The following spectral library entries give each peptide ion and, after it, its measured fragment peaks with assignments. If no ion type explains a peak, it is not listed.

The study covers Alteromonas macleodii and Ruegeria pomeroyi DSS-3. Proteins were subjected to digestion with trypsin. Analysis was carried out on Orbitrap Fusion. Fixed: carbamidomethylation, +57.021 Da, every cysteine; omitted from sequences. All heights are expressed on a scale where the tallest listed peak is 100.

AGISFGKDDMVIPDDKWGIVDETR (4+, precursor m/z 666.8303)
175.119 47 y1
242.150 13 b3
276.167 37 y2
328.114 28 internal-PDD
405.209 30 y3
456.208 31 internal-PDDK
477.569 25 y12(3+)
520.236 25 y4
543.288 21 y9-18(2+)
609.809 18 y10(2+)
619.310 48 y5
642.290 20 internal-PDDKW
715.847 100 y12(2+)
732.385 20 y6
789.410 98 y7
891.417 22 b9
975.488 77 y8
1022.459 40 b10
1121.526 38 b11
ID confidence: 0.99

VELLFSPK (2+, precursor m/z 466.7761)
157.097 2 internal-SP-28
185.091 2 internal-SP
199.180 12 internal-LL-28
201.123 100 a2
215.138 7 internal-EL-28
226.154 17 y2-18
227.175 15 internal-LL
229.118 78 b2
235.107 5 internal-FS
243.132 8 internal-EL
244.165 86 y2
313.185 4 y3-18
331.197 44 y3
342.203 11 b3
356.220 4 internal-ELL
374.242 5 internal-LLF
460.255 10 y4-18
478.265 30 y4
573.334 4 y5-18
591.350 27 y5
686.419 9 y6-18
704.432 70 y6
815.461 8 y7-18
833.474 29 y7
ID confidence: 0.99

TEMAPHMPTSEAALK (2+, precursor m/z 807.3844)
203.102 25 a2
207.123 14 internal-PH-28
213.086 4 b2-18
231.097 95 b2
235.118 78 internal-PH
242.185 4 y2-18
260.196 22 y2
269.106 13 internal-HM
331.233 11 y3
344.126 3 b3-18
362.137 48 b3
366.159 19 internal-PHM
402.271 13 y4
433.172 11 b4
437.196 7 internal-MAPH
486.219 7 internal-PTSEA
502.229 4 a5
530.224 4 b5
542.775 21 y10(2+)
557.254 11 internal-PTSEAA
591.301 54 y11(2+)
597.746 3 b11-18(2+)
598.245 3 b11-18(2+) M+1
606.750 6 b11(2+)
618.341 4 y6
626.823 6 y12(2+)
639.289 5 a6
642.268 4 b12(2+)
649.275 4 b6-18
667.284 15 b6
692.337 7 y13(2+)
770.333 8 a7
780.321 7 b7-18
798.319 21 b7
816.443 100 y8
947.485 43 y9
1084.539 18 y10
1181.596 55 y11
1212.500 7 b11
1252.628 6 y12
1283.546 11 b12
1354.572 17 b13
1383.673 4 y13
1467.666 7 b14
ID confidence: 0.99